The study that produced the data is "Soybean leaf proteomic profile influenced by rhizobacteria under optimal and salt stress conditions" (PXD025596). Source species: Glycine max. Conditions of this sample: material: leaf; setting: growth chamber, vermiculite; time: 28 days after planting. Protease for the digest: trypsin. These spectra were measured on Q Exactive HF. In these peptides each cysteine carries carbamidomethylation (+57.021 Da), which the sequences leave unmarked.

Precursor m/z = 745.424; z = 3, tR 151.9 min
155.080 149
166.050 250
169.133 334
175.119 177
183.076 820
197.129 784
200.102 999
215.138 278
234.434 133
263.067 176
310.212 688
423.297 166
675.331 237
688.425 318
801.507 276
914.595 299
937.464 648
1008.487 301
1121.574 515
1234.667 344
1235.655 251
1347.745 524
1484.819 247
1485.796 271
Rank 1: AQPVLLQHLLLAYVEEIER
Conf.: 0.99
Share of listed intensity explained: 74%; Observed mass: 2233.250 Da; Order taken from the database: A1-Q2, P3-Q7, Y13-V14, E15-E18
Fragment annotation:
b2+ 200.10
b2-NH3+ 183.08
int. PV 197.13
int. PVL 310.21
y7+ 937.46
y11+ 1347.75
y9+ 1121.57
y10+ 1234.67
int. PV-CO 169.13
y8+ 1008.49
y12+ 1484.82
y5+ 675.33
y1+ 175.12
int. PVLL 423.30